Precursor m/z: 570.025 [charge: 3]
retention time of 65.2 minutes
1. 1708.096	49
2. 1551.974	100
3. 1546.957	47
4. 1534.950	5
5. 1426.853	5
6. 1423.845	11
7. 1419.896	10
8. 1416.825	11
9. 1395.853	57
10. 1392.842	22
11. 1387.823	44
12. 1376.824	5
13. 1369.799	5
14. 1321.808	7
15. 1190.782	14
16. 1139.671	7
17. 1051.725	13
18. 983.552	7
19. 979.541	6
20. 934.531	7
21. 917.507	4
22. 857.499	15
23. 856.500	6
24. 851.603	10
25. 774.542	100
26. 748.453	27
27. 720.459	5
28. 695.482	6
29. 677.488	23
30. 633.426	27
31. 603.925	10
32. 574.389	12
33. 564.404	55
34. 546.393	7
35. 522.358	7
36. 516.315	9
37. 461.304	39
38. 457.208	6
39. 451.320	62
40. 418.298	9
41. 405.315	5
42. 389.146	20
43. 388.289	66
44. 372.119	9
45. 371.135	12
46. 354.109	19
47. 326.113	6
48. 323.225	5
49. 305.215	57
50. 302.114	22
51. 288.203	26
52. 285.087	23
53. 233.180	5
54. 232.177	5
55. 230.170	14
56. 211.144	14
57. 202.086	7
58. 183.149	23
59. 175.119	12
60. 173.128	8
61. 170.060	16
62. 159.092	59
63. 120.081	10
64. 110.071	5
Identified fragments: y1 +K[TMTpro] = 451.320 | y2 +L = 564.404 | y3 +L = 677.488 | y4 +P = 774.542 | y5^2 +K[TMTpro] = 603.925 | b2 +WD = 302.114 | b3 +S = 389.146 | b5 +IK[TMTpro] = 934.531 | y2-18 = 546.393 | b3-18 = 371.135 | b5-17 = 917.507 | internal SIK[TMTpro] = 633.426 | internal DSIK[TMTpro] = 748.453 | W immonium = 159.092 | cleaved tag = 305.215
Best match: WDSIK[TMTpro]PLLK[TMTpro], high
Theoretical neutral mass: 1707.0580 Da | Intensity explained: 37% | Backbone bonds with an ion: 7 of 8 | Organism: Rattus norvegicus | Neutral mass: 1707.053 Da

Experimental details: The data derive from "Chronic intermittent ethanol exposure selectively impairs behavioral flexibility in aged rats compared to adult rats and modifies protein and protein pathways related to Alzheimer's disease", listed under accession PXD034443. Species: Rattus norvegicus. Recorded for this sample: material: hippocampus; time: young adult (8 weeks old at start); tmt mix: ethanol gavage and water gavage rats; fraction: 13. Cleavage enzyme: trypsin. Data were collected on Q Exactive HF.